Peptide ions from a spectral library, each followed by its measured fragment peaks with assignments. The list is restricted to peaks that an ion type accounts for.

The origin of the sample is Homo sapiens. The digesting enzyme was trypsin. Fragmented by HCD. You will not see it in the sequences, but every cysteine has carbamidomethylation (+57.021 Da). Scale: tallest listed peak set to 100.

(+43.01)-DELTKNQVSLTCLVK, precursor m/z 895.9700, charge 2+
129.103=79% [y1-H2O]
130.086=35% [y1-NH3]
133.043=11% [immonium C(cam)]
147.113=54% [y1]
159.039=35% [b1]
215.139=15% [internal LT]
230.150=31% [internal TK]
243.107=8% [internal NQ]
246.181=38% [y2]
288.083=100% [b2]
359.266=12% [y3]
373.169=7% [a3]
375.169=11% [internal LTC]
401.168=46% [b3]
502.216=14% [b4]
519.301=12% [y4]
620.345=28% [y5]
820.461=46% [y7]
919.532=31% [y8]
1047.598=16% [y9]
1161.627=42% [y10]
1289.730=31% [y11]
Conf.: firm, 99%

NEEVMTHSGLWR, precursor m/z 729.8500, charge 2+
110.073=6% [immonium H]
175.121=12% [y1]
216.099=10% [a2]
226.084=24% [b2-H2O]
227.069=10% [b2-NH3]
244.095=72% [b2]
356.113=12% [b3-NH3]
361.202=11% [y2]
373.138=81% [b3]
455.177=7% [b4-NH3]
472.211=13% [b4]
531.307=8% [y4]
618.343=55% [y5]
721.337=13% [p-NH3²⁺]
755.398=53% [y6]
856.451=83% [y7]
987.494=100% [y8]
1086.562=45% [y9]
1215.598=30% [y10]
Conf.: firm, 99%

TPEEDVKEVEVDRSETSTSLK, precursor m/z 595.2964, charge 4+
129.102=100% [y1-H2O]
130.086=35% [y1-NH3]
147.113=57% [y1]
171.113=21% [a2]
199.108=26% [b2]
260.197=17% [y2]
347.230=14% [y3]
356.147=10% [internal PEE]
471.173=30% [internal PEED]
562.286=11% [y10²⁺]
569.965=17% [y15³⁺]
570.033=20% [y20⁴⁺]
570.285=20% [y20⁴⁺ M+1]
572.223=13% [b5]
611.819=21% [y11²⁺]
615.285=11% [b16³⁺]
676.337=36% [y12²⁺]
684.347=10% [y18³⁺]
725.873=41% [y13²⁺]
759.710=13% [y20³⁺]
790.397=66% [y14²⁺]
799.376=12% [b7]
854.447=20% [y15²⁺]
Conf.: firm, 99%